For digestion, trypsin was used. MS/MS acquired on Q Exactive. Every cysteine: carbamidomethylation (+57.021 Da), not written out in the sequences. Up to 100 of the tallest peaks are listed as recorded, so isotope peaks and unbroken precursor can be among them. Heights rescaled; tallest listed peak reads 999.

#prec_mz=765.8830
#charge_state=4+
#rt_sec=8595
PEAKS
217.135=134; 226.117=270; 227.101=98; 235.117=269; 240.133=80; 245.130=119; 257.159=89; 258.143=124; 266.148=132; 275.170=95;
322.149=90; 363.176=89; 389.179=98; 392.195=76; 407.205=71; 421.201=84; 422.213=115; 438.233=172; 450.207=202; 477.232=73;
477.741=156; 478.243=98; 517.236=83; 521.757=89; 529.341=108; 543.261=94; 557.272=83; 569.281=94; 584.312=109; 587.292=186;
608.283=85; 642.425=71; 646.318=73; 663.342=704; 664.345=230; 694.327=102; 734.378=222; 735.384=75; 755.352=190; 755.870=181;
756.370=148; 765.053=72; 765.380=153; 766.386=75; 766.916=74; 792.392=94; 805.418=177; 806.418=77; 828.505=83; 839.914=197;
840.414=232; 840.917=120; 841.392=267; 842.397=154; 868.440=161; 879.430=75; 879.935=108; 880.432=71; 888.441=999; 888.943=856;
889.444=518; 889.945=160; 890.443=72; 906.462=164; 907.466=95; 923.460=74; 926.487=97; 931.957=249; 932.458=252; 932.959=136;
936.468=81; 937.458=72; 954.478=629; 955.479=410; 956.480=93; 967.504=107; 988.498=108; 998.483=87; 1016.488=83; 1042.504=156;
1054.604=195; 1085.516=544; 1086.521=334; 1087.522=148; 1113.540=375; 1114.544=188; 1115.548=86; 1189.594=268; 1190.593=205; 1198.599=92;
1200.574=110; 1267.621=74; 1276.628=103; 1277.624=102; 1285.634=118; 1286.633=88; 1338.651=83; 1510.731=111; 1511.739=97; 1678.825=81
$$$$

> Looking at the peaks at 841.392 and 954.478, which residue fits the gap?
The difference is 113.086, which corresponds to leucine or isoleucine (L/I), residue mass 113.084.

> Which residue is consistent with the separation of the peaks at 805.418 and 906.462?
The match is threonine (T): gap 101.044, residue mass 101.048.

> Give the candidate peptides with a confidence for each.
SPQHPFFLMLSPPAPHSPWTAAPQYQK
Confidence: confident, 99%
Other contenders: none

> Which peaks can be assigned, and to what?
217.135 is int(LM-CO); 226.117 is int(PQ); 235.117 is int(HP); 240.133 is int(AAP); 245.130 is int(LM); 257.159 is y_2-H2O; 258.143 is y_2-NH3; 266.148 is int(PPA); 275.170 is y_2; 322.149 is int(PHS); 363.176 is int(PQH); 389.179 is int(PQY); 392.195 is int(PFF); 421.201 is b_7++; 422.213 is a_4; 438.233 is y_3; 450.207 is b_4; 477.741 is b_8++; 478.243 is b_8++ iso1; 517.236 is int(PQYQ); 543.261 is b_9++; 587.292 is int(PPAPHS); 646.318 is y_5-NH3; 663.342 is y_5; 664.345 is y_5 iso1; 694.327 is b_6; 734.378 is y_6; 735.384 is y_6 iso1; 755.870 is y_13++; 756.370 is y_13++ iso1; 805.418 is y_7; 806.418 is y_7 iso1; 839.914 is y_15++; 840.414 is y_15++ iso1; 840.917 is y_15++ iso2; 841.392 is b_7; 842.397 is b_7 iso1; 879.430 is y_16-H2O++; 879.935 is y_16-NH3++; 880.432 is y_16-NH3++ iso1; 888.441 is y_16++; 888.943 is y_16++ iso1; 889.444 is y_16++ iso2; 889.945 is y_16++ iso3; 906.462 is y_8; 907.466 is y_8 iso1; 926.487 is a_8; 931.957 is y_17++; 932.458 is y_17++ iso1; 932.959 is y_17++ iso2; 936.468 is b_17++; 937.458 is b_8-NH3; 954.478 is b_8; 955.479 is b_8 iso1; 956.480 is b_8 iso2; 988.498 is y_18++; 1085.516 is b_9; 1086.521 is b_9 iso1; 1087.522 is b_9 iso2; 1189.594 is y_10; 1190.593 is y_10 iso1; 1198.599 is b_10; 1267.621 is b_11-H2O; 1276.628 is y_11; 1277.624 is y_11 iso1; 1285.634 is b_11; 1286.633 is b_11 iso1; 1510.731 is y_13; 1511.739 is y_13 iso1; 1678.825 is y_15